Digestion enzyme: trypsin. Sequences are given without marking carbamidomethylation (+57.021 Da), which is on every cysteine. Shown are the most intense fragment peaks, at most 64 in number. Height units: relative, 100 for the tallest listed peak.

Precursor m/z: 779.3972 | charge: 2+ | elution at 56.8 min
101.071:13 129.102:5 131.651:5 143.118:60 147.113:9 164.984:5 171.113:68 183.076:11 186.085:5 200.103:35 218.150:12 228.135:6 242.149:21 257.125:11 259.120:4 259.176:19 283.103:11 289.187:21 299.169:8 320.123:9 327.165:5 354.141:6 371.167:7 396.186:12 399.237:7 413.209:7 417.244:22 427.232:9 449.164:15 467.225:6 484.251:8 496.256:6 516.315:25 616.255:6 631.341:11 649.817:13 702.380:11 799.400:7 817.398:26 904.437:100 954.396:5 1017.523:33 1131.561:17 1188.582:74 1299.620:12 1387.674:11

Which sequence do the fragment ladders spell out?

Converting the precursor at m/z 779.3972 (2+) to neutral mass gives 1556.780 Da.

The y series is read from the C-terminus and starts from water plus a proton (19.018):
y1 147.113: +128.095 = K
y2 218.150: +71.037 = A
y3 289.187: +71.037 = A
y4 417.244: +128.057 = Q
y5 516.315: +99.071 = V
y6 631.341: +115.026 = D
y7 702.380: +71.039 = A
y8 817.398: +115.018 = tentatively D
y9 904.437: +87.039 = S
y10 1017.523: +113.086 = L/I
y11 1131.561: +114.038 = N
y12 1188.582: +57.021 = G
y14 1387.674: +199.092 = tentatively A + Q, order unknown
Beyond the last y ion, up to the whole peptide (MH+): 170.11 = tentatively A + V, or G + L/I, order unknown

b ladder, starting at 1.007 for a proton, read from the N-terminus:
b2 171.113: +170.106 = tentatively A + V, or G + L/I, order unknown
b3 242.149: +71.036 = A
b5 427.232: +185.083 = tentatively A + N, or G + Q, order unknown

Given the precursor mass, the b ion at 242.149 and the y ion at 1188.582 break bonds that are 128.06 apart: Q

What the steps support is <170.106>AQGNLS<115.018>ADVQAAK; they leave the rest open. L = Leu or Ile.

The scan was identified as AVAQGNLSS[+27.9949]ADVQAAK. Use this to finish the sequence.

AV weighs 170.106, for the gap of 170.106.
S[+27.9949] weighs 115.027, for the gap of 115.018.
Peptide mass: 1556.779 Da (calculated).

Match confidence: 85%
Marked peaks: 147.113 (y1), 218.150 (y2), 289.187 (y3), 417.244 (y4), 516.315 (y5), 631.341 (y6), 702.380 (y7), 817.398 (y8), 904.437 (y9), 1017.523 (y10), 1131.561 (y11), 1188.582 (y12), 1387.674 (y14), 171.113 (b2), 242.149 (b3), 427.232 (b5), 129.102 (y1-H2O), 399.237 (y4-H2O), 799.400 (y8-H2O), 1299.620 (y13-NH3), 649.817 (y13-H2O^2+), 143.118 (a2), 186.085 (internal-QG), 200.103 (internal-AQ), 228.135 (internal-NL), 257.125 (internal-AQG), 299.169 (internal-VAQ), 371.167 (internal-AQGN), 101.071 (immonium Q)